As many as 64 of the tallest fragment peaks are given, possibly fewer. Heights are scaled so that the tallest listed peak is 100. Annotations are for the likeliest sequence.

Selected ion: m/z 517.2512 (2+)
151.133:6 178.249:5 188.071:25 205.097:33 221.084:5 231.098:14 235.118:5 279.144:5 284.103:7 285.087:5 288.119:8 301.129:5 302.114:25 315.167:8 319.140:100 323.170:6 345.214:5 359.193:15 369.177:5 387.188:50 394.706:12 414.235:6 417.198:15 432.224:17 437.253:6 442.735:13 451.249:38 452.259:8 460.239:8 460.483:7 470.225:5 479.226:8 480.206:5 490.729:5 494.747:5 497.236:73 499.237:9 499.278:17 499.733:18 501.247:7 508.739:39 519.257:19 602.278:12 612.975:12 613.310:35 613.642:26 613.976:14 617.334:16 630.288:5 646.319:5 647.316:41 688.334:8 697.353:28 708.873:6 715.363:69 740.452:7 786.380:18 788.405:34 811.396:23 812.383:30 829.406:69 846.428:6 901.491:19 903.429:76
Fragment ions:
| m/z | ion |
|---|---|
| 205.097 | y1 |
| 231.098 | b2 |
| 288.119 | b3 |
| 301.129 | y2-H2O |
| 302.114 | y2-NH3 |
| 315.167 | internal VQS |
| 319.140 | y2 |
| 359.193 | a4 |
| 369.177 | b4-H2O |
| 387.188 | b4 |
| 432.224 | y3 |
| 497.236 | b5-H2O |
| 501.247 | y4-H2O |
| 508.739 | p-NH3++ |
| 519.257 | y4 |
| 602.278 | b6 |
| 630.288 | y5-NH3 |
| 647.316 | y5 |
| 697.353 | b7-H2O |
| 715.363 | b7 |
| 786.380 | y7-NH3 |
| 811.396 | b8-H2O |
| 812.383 | b8-NH3 |
| 829.406 | b8 |
Candidate: TEGVQSLNW
Reliability: almost certain
PTMs: none; Calculated mass: 1032.4876 Da; Mass error: +0.2 ppm; Explained intensity: 57%; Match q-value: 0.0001; Taxon: Homo sapiens; Neutral mass: 1032.488 Da

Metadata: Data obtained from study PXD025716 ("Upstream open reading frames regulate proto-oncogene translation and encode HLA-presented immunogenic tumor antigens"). The sample was taken from Homo sapiens. Note that the peptides were measured with no protease digestion. Tandem mass spectra were obtained by CID.